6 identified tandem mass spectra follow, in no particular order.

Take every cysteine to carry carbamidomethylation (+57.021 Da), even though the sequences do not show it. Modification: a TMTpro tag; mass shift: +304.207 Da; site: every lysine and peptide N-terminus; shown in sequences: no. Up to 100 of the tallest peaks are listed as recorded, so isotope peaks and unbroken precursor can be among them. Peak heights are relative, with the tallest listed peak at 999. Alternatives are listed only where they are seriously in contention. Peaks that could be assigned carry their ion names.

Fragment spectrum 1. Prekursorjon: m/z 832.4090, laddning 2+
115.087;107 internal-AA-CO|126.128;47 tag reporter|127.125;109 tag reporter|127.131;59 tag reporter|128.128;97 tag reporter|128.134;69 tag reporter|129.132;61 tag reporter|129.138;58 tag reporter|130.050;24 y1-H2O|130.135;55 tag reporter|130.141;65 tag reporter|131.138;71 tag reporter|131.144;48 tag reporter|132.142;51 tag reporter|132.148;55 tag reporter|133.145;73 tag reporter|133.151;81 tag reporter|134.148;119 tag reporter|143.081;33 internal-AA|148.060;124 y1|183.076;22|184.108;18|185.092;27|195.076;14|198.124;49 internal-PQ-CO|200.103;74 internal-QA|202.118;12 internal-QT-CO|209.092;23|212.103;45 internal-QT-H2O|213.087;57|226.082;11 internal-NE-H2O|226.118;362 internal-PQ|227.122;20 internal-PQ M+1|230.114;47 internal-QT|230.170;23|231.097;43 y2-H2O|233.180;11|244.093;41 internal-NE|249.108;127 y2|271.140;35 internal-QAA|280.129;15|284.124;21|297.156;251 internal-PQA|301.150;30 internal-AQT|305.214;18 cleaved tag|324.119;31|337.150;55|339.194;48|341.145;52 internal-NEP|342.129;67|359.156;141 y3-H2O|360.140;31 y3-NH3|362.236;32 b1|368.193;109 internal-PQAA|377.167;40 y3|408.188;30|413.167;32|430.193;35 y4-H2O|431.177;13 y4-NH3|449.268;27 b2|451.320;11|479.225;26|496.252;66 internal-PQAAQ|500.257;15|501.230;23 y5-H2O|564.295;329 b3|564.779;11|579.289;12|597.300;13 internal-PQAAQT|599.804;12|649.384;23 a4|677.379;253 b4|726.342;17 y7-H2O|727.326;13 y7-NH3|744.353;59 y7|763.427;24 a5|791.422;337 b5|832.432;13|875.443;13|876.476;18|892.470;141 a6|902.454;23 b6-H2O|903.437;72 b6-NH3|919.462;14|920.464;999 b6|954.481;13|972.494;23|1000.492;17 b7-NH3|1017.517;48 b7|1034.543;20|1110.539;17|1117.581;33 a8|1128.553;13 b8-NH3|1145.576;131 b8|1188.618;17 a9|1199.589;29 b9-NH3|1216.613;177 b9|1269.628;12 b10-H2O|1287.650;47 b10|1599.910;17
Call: GSDINEPQAAQTE
Posterior probability: 99%
Mods: only the fixed ones
Molecular formula: C62[13C]7H111N17[15N]2O28
Calculated mass: 1662.8021 Da
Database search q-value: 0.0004
Protein match: Myosin heavy chain, embryonic smooth muscle isoform (LOC103051967, A0A9F2NIG3)
Protein positions: 367-379
Observed mass: 1662.803 Da

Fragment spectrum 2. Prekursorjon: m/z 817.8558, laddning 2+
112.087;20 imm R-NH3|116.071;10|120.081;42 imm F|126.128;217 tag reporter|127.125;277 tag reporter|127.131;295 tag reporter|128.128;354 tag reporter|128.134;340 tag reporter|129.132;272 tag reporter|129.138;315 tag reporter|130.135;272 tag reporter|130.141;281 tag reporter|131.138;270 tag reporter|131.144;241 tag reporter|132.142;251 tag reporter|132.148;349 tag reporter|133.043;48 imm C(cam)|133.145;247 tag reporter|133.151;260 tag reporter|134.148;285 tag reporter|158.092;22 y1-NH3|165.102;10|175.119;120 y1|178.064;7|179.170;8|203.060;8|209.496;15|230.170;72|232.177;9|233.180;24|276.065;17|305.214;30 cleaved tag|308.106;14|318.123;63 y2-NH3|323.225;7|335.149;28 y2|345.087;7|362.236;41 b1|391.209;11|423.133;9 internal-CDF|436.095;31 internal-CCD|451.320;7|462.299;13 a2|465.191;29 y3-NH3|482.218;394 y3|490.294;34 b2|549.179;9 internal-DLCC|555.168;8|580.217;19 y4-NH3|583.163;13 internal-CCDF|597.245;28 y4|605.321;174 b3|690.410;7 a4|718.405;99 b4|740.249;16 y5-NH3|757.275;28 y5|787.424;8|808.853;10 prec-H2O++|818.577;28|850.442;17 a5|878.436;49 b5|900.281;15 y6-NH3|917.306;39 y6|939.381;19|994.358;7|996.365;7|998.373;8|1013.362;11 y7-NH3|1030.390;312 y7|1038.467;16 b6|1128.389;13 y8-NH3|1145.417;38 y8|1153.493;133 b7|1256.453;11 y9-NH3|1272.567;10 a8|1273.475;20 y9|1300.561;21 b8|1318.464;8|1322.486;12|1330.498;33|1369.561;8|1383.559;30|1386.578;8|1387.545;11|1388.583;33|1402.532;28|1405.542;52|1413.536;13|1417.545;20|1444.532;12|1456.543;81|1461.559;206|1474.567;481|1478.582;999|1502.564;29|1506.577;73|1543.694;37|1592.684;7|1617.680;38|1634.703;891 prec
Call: GQDLCCDFCR
Posterior probability: 99%
Mods: only the fixed ones
Molecular formula: C59[13C]7H104N18[15N]2O22S3
Calculated mass: 1633.6972 Da
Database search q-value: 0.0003
Protein match: LIM and cysteine-rich domains protein 1 (LMCD1, A0A9F2W8G5)
Protein positions: 233-242
Observed mass: 1633.697 Da

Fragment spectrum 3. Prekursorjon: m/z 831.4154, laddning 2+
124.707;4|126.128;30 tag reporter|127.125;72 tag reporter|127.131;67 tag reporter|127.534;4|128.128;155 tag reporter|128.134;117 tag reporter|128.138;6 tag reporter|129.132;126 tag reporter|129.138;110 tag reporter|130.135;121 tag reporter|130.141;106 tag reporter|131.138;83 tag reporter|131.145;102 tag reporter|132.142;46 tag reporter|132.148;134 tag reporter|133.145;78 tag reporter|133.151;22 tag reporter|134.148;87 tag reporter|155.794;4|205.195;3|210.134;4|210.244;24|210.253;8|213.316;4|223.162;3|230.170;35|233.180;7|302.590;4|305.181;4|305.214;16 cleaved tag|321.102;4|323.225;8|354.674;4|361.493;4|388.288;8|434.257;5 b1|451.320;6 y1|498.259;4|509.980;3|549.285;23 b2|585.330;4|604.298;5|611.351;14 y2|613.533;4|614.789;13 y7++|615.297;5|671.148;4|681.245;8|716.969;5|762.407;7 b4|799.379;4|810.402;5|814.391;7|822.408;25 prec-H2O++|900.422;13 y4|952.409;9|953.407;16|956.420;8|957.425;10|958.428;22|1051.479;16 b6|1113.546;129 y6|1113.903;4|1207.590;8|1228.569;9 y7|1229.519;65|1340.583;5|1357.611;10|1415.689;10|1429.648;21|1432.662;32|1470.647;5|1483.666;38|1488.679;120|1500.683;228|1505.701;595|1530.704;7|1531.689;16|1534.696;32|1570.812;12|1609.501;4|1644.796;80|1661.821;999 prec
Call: EDGRCECK
Posterior probability: 90%
Mods: only the fixed ones
Molecular formula: C54[13C]14H114N16[15N]4O23S2
Calculated mass: 1660.8158 Da
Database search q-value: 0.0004
Protein match: Laminin subunit gamma-1 (LAMC1, A0A9F2N4C2)
Protein positions: 983-990
Observed mass: 1660.816 Da

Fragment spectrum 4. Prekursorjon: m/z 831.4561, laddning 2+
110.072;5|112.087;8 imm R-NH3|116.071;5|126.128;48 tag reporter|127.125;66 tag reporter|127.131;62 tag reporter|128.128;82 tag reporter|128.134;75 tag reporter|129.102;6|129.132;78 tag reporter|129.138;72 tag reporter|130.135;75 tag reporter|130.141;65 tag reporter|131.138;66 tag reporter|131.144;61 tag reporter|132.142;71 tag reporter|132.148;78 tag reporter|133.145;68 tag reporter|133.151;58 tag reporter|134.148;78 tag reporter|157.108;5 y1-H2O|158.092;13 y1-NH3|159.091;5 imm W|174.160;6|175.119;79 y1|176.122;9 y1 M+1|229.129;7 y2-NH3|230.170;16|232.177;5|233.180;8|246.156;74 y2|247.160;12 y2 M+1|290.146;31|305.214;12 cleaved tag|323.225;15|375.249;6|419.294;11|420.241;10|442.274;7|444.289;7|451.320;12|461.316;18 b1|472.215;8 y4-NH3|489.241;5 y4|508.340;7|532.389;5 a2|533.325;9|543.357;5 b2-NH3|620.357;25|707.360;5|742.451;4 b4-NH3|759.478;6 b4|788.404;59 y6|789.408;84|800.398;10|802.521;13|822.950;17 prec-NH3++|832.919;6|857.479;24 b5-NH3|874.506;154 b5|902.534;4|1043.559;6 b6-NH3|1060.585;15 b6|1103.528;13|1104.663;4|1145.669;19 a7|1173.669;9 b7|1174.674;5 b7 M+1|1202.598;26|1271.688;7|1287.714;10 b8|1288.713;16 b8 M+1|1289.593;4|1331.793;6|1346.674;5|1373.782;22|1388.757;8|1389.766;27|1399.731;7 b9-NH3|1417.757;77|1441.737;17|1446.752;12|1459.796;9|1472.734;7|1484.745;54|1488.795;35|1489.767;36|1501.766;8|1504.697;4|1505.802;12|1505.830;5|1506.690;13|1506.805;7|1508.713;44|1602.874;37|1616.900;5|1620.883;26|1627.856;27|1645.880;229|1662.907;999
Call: RVAQDWLNEAR
Posterior probability: 99%
Mods: only the fixed ones
Molecular formula: C66[13C]7H117N21[15N]2O21
Calculated mass: 1660.8970 Da
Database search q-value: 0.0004
Protein match: MICOS complex subunit MIC60 (IMMT, A0A9F2RAL8)
Protein positions: 723-733
Observed mass: 1660.898 Da

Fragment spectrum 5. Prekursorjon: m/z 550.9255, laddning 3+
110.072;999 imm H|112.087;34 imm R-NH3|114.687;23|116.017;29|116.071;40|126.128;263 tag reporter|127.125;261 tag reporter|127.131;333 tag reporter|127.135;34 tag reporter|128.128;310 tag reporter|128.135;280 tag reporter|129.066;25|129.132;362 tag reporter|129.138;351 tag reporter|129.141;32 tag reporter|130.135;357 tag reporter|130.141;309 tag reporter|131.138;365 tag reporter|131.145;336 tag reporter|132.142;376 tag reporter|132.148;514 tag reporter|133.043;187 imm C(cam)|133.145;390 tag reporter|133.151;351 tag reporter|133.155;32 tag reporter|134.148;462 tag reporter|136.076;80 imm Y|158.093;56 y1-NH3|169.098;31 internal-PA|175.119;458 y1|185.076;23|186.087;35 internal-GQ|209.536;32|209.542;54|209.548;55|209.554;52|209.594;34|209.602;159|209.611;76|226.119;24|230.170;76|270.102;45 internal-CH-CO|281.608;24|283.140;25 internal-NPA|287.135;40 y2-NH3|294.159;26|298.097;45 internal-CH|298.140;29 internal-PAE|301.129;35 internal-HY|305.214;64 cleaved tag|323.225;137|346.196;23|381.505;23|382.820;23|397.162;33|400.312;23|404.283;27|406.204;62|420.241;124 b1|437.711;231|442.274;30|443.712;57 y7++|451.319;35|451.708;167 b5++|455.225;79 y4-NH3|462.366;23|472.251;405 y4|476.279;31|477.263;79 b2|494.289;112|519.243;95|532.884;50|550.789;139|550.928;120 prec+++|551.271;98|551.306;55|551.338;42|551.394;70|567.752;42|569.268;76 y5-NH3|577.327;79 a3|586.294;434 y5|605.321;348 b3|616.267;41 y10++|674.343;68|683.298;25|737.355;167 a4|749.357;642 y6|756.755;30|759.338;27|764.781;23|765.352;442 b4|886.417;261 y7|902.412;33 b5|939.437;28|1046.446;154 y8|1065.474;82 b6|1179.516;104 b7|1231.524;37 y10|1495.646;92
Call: DGQCHYNPAER
Posterior probability: 99%
Mods: only the fixed ones
Molecular formula: C62[13C]7H104N20[15N]2O23S
Calculated mass: 1649.7541 Da
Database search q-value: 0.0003
Protein match: Cathepsin S (CTSS, A0A9F2Q4C3)
Protein positions: 215-225
Observed mass: 1649.755 Da

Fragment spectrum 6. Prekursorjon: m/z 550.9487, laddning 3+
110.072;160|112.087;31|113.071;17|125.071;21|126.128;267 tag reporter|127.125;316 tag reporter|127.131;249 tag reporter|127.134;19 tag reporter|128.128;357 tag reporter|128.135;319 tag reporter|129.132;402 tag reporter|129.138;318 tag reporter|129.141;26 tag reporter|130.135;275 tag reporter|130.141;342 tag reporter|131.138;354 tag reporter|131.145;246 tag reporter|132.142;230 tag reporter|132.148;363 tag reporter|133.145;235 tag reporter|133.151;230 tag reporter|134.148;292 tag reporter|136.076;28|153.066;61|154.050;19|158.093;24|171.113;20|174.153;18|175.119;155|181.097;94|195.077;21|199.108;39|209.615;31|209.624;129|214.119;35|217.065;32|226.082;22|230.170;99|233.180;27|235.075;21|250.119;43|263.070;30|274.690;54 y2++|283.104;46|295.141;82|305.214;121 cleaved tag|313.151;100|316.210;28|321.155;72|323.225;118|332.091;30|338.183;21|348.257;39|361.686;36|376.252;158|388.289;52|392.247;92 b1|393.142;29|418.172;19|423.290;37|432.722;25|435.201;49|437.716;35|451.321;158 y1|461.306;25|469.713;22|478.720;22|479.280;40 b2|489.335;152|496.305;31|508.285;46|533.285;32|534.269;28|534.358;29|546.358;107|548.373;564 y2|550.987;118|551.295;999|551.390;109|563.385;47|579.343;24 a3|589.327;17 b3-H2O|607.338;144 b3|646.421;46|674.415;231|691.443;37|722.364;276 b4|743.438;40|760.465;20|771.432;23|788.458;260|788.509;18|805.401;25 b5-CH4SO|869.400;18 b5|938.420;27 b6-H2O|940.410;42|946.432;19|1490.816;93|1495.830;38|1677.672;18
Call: SSQDM(+15.99)SM(+15.99)PK
Posterior probability: 99%
Mods: oxidation on M5 and oxidation on M7
Molecular formula: C55[13C]14H117N13[15N]4O24S2
Calculated mass: 1649.8250 Da
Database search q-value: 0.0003
Protein match: Apolipoprotein B-100 (APOB, A0A9F3QUS3)
Protein positions: 1285-1293
Observed mass: 1649.824 Da

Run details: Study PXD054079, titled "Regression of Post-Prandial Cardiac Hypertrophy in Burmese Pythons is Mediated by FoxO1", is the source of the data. The sample analysed here came from Python bivittatus. Digestion was done with trypsin. What were the spectra measured on? Q Exactive HF-X. Fragment m/z values are singly charged equivalents where a charge could be assigned, and as recorded otherwise.